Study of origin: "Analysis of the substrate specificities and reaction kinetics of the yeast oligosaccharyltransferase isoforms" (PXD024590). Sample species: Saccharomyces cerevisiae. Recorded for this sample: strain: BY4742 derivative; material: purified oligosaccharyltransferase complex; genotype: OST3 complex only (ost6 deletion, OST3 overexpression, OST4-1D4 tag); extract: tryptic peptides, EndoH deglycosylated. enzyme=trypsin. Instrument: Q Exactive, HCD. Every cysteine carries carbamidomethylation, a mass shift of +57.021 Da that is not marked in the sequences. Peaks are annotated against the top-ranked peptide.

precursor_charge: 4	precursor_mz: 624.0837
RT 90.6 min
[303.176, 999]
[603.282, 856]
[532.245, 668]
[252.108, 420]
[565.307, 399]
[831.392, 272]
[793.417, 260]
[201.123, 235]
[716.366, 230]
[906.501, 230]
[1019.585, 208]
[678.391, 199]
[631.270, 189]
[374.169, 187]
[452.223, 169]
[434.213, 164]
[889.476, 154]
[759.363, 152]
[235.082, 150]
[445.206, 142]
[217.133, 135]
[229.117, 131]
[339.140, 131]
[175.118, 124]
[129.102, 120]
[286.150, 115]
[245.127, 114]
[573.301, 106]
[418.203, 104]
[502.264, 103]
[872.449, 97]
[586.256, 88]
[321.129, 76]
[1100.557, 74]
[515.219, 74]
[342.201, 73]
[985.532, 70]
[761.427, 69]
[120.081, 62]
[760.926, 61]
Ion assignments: y(1) +R = 175.118, y(2) +Q = 303.176, y(3) +D = 418.203, y(4) +N = 532.245, y(5) +A = 603.282, y(6) +L = 716.366, y(7) +D = 831.392, b(2) +NH = 252.108, b(3) +S = 339.140, b(4) +L = 452.223, b(5) +L = 565.307, b(6) +I = 678.391, b(7) +D = 793.417, b(8) +I = 906.501, b(9) +L = 1019.585, b(13)++ = 760.926, b(16)++ +AAD = 889.476, y(2)-NH3 = 286.150, y(4)-NH3 = 515.219, y(5)-NH3 = 586.256, b(2)-NH3 = 235.082, b(3)-H2O = 321.129, b(4)-H2O = 434.213, internal SL = 201.123, internal PF-CO = 217.133, internal ID = 229.117, internal PF = 245.127, internal LID = 342.201, internal PFE = 374.169, internal PFEA = 445.206, internal KPFE = 502.264, internal PFEAAD = 631.270, Imm-F = 120.081, b(13)++ iso1 = 761.427
Assignment: NHSLLIDILKPFEAADLANDQR
Est. probability: 99%
Modified residues: none | Molecular formula: C110H177N31O35 | Precursor error: +1.3 ppm | Cleavages seen: 16 of 21 | From protein: Bud site selection protein 9 (BUD9, P53226) | Protein positions: 299-320 | Protein's organism: Saccharomyces cerevisiae | Order taken from the database: N1-H2, K10-E13